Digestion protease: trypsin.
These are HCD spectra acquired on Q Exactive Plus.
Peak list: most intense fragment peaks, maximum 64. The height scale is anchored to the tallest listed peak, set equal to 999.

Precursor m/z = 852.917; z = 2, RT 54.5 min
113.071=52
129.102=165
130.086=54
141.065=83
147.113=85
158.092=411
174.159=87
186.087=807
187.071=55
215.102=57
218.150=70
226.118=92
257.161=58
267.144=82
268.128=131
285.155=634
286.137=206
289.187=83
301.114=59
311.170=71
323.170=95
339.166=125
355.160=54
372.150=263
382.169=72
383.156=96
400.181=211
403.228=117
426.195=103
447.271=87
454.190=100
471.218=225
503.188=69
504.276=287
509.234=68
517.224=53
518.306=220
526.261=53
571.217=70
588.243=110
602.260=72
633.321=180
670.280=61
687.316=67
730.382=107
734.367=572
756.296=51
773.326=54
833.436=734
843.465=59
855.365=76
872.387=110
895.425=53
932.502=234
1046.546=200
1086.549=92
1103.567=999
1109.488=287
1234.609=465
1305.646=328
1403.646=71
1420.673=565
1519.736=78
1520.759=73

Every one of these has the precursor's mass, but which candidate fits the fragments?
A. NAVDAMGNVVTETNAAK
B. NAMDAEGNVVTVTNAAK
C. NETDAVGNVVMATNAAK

A

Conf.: 0.99
Assigned peaks: y1-H2O at 129.102 | y1-NH3 at 130.086 | y1 at 147.113 | a2 at 158.092 | b2 at 186.087 | internal DA at 187.071 | internal VD at 215.102 | y2 at 218.150 | a3 at 257.161 | b3-H2O at 267.144 | b3-NH3 at 268.128 | b3 at 285.155 | internal AVD at 286.137 | y3 at 289.187 | b4-H2O at 382.169 | b4-NH3 at 383.156 | b4 at 400.181 | y4 at 403.228 | b5-NH3 at 454.190 | b5 at 471.218 | y5 at 504.276 | b6 at 602.260 | y6 at 633.321 | y7 at 734.367 | b8-NH3 at 756.296 | b8 at 773.326 | y8 at 833.436 | b9-NH3 at 855.365 | b9 at 872.387 | y9 at 932.502 | y10 at 1046.546 | y11-NH3 at 1086.549 | y11 at 1103.567 | y12 at 1234.609 | y13 at 1305.646 | y14-NH3 at 1403.646 | y14 at 1420.673 | y15 at 1519.736